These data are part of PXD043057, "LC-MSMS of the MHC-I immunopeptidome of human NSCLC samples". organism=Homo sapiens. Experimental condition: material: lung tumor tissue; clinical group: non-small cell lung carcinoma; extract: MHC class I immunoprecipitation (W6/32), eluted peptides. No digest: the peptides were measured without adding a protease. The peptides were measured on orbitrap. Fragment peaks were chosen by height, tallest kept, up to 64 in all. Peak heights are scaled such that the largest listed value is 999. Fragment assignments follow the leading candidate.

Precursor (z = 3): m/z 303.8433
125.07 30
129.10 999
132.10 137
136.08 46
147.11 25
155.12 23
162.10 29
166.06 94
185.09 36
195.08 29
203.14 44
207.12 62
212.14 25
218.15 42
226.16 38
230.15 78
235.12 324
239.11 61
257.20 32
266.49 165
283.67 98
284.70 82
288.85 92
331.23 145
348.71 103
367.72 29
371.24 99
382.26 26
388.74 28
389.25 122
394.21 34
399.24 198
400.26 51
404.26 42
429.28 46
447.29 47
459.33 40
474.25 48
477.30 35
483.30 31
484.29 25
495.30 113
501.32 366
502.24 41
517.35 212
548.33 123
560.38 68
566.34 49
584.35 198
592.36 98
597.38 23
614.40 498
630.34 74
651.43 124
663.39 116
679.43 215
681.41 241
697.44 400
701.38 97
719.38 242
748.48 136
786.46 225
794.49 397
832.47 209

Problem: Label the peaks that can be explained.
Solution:
ion	m/z
y1	132.10
a2	185.09
b2-H2O	195.08
y2	203.14
y3	331.23
y7-H2O 2+	388.74
y4	459.33
y5	560.38
y6-H2O	679.43
y6	697.44
y7	794.49

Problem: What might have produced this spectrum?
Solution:
1. DPHTKKAL - high, 99%